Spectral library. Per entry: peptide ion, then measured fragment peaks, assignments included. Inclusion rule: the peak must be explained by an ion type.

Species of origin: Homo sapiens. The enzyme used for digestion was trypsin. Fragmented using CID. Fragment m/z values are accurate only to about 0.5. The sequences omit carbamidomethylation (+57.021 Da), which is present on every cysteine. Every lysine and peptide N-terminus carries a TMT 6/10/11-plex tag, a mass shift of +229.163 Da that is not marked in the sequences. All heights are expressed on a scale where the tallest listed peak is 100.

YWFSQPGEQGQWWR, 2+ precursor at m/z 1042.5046
m/z=365.22 ab=13 label=a_1+
m/z=393.21 ab=37 label=b_1+
m/z=579.15 ab=39 label=b_2+
m/z=580.23 ab=16 label=b_2+ iso1
m/z=726.25 ab=37 label=b_3+
m/z=727.34 ab=16 label=b_3+ iso1
m/z=813.35 ab=37 label=b_4+
m/z=860.36 ab=35 label=y_6+
m/z=861.36 ab=24 label=y_6+ iso1
m/z=913.35 ab=22 label=a_5+
m/z=923.31 ab=32 label=b_5-H2O+
m/z=924.51 ab=49 label=b_5-NH3+
m/z=941.29 ab=71 label=b_5+
m/z=1010.43 ab=15 label=a_6+
m/z=1034.28 ab=51 label=precursor-NH3++
m/z=1143.43 ab=100 label=y_9+
m/z=1224.51 ab=16 label=b_8+
m/z=1358.60 ab=25 label=y_11+
ID confidence: secure

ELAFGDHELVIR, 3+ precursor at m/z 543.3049
m/z=175.05 ab=6 label=y_1+
m/z=288.24 ab=6 label=y_2+
m/z=359.23 ab=6 label=b_1+
m/z=383.83 ab=47 label=y_6++
m/z=387.20 ab=17 label=y_3+
m/z=388.20 ab=4 label=y_3+ iso1
m/z=441.29 ab=6 label=y_7++
m/z=469.74 ab=15 label=y_8++
m/z=472.29 ab=24 label=b_2+
m/z=473.45 ab=4 label=b_2+ iso1
m/z=500.43 ab=100 label=b_7++ or y_4+
m/z=515.24 ab=13 label=a_3+
m/z=525.29 ab=12 label=b_3-H2O+
m/z=537.34 ab=57 label=precursor-H2O+++
m/z=564.80 ab=42 label=b_8++
m/z=611.35 ab=4 label=y_5-H2O+
m/z=621.32 ab=27 label=b_9++
m/z=629.27 ab=57 label=y_5+
m/z=630.30 ab=12 label=y_5+ iso1
m/z=635.31 ab=4 label=y_11++
m/z=670.92 ab=23 label=b_10++
m/z=690.22 ab=10 label=b_4+
m/z=747.41 ab=9 label=b_5+
m/z=766.31 ab=10 label=y_6+
m/z=862.30 ab=49 label=b_6+
m/z=863.43 ab=11 label=b_6+ iso1
m/z=938.34 ab=5 label=y_8+
ID confidence: secure